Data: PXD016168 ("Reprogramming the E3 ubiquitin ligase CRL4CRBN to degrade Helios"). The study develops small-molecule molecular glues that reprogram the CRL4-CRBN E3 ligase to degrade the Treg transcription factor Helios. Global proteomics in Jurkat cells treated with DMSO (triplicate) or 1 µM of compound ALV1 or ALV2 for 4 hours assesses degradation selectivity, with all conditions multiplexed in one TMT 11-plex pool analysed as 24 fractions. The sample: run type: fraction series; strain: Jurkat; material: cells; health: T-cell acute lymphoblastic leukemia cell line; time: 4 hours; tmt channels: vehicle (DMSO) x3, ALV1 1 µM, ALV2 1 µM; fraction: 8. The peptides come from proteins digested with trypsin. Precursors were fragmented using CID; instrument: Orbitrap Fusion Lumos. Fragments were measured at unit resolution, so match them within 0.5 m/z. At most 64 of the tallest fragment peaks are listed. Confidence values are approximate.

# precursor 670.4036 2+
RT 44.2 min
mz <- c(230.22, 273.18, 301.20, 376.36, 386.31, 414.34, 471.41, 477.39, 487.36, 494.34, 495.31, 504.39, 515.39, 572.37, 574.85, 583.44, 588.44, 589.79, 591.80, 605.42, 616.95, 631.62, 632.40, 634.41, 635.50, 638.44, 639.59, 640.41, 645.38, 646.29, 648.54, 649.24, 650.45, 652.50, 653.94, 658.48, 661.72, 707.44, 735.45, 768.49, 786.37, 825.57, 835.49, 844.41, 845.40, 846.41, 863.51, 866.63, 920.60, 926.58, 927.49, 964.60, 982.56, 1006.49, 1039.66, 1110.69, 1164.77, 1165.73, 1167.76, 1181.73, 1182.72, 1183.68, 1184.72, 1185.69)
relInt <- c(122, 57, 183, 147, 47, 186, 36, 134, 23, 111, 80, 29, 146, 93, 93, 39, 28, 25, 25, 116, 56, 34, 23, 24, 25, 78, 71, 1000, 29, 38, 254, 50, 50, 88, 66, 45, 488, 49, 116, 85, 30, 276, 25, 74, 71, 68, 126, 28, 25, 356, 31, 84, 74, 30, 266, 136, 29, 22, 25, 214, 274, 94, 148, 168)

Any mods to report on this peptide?
Yes, modified as follows: a TMT 6/10/11-plex tag on the N-terminus and a TMT 6/10/11-plex tag on K8.

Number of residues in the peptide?
Residue count: 8.

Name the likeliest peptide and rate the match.
(+229.16)-ALTGYQTK(+229.16)
Match confidence: 99%

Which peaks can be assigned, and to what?
a1 = 273.18; b1 = 301.20; y1 = 376.36; a2 = 386.31; b2 = 414.34; y2 = 477.39; a3 = 487.36; b3 = 515.39; b4 = 572.37; y3-NH3 = 588.44; y3 = 605.42; precursor-H2O++ = 661.72; a5 = 707.44; b5 = 735.45; y4 = 768.49; y5 = 825.57; a6 = 835.49; b6 = 863.51; y6 = 926.58; y6 iso1 = 927.49; b7 = 964.60; y7 = 1039.66

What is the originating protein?
Probable ATP-dependent RNA helicase DDX46 (DDX46, Q7L014), residues 306 to 313.